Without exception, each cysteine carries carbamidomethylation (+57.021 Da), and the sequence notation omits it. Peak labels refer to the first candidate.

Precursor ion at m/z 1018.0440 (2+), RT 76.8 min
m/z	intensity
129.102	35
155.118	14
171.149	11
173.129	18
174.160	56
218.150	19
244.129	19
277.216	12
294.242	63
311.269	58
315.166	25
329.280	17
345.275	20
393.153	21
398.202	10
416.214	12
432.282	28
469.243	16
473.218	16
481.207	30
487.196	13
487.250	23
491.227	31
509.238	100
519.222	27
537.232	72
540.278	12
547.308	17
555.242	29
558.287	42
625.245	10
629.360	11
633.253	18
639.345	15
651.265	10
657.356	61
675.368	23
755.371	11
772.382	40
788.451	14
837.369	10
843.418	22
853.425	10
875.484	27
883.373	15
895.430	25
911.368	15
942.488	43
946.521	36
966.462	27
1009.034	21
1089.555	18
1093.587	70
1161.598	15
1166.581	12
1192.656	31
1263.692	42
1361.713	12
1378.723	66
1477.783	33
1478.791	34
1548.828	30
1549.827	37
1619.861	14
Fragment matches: 218.150 y2; 432.282 y4; 547.308 y5; 675.368 y6; 788.451 y7; 875.484 y8; 946.521 y9; 1093.587 y10; 1192.656 y11; 1263.692 y12; 1378.723 y13; 1477.783 y14; 1548.828 y15; 1619.861 y16; 244.129 b2; 315.166 b3; 416.214 b4; 487.250 b5; 558.287 b6; 657.356 b7; 772.382 b8; 843.418 b9; 942.488 b10; 1089.555 b11; 129.102 y1-H2O; 398.202 b4-H2O; 469.243 b5-H2O; 540.278 b6-H2O; 639.345 b7-H2O; 629.360 a7; 1009.034 precursor-H2O²⁺; 1478.791 y14 iso1; 1549.827 y15 iso1
Peptide: KDATAAVDAVFASIQDTLAK (secure)
Mods: none | Formula: C89H147N23O31 | Calculated mass: 2034.0633 Da | Bonds covered: 16 of 19 | Order not fixed by the main ion series: K1-D2, T17-L18, A19-K20

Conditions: Recorded for this sample: organism: Lactiplantibacillus plantarum; strain: PCM 2675; material: extracellular vesicles; medium: MRS agar. Proteolysis: trypsin. The data come from Q Exactive HF.